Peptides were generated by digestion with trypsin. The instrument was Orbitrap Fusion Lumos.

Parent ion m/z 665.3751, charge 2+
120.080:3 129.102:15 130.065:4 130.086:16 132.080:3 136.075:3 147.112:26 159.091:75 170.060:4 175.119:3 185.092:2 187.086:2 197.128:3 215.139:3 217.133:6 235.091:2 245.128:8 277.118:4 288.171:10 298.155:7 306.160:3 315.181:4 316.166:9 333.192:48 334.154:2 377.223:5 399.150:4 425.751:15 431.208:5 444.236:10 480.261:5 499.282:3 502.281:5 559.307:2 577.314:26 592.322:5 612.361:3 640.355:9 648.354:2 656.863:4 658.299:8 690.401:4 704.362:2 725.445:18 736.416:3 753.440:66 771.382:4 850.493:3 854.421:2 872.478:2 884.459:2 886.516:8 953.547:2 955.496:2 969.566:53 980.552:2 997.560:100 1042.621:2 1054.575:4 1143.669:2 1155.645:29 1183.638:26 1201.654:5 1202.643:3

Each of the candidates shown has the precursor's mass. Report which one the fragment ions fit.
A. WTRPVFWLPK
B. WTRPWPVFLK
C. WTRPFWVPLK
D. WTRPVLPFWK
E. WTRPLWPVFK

Option D.

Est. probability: 99%
Ions assigned: 147.112: y1; 333.192: y2; 480.261: y3; 577.314: y4; 690.401: y5; 886.516: y7; 1042.621: y8; 1143.669: y9; 444.236: b3; 640.355: b5; 753.440: b6; 377.223: b6²⁺; 850.493: b7; 425.751: b7²⁺; 997.560: b8; 499.282: b8²⁺; 1183.638: b9; 592.322: b9²⁺; 129.102: y1-H2O; 130.086: y1-NH3; 315.181: y2-H2O; 316.166: y2-NH3; 736.416: b6-NH3; 612.361: a5; 725.445: a6; 969.566: a8; 1155.645: a9; 656.863: precursor-NH3²⁺; 197.128: internal PV; 217.133: internal PF-CO; 245.128: internal PF; 306.160: internal FW-CO; 334.154: internal FW; 431.208: internal PFW; 120.080: immonium F; 159.091: immonium W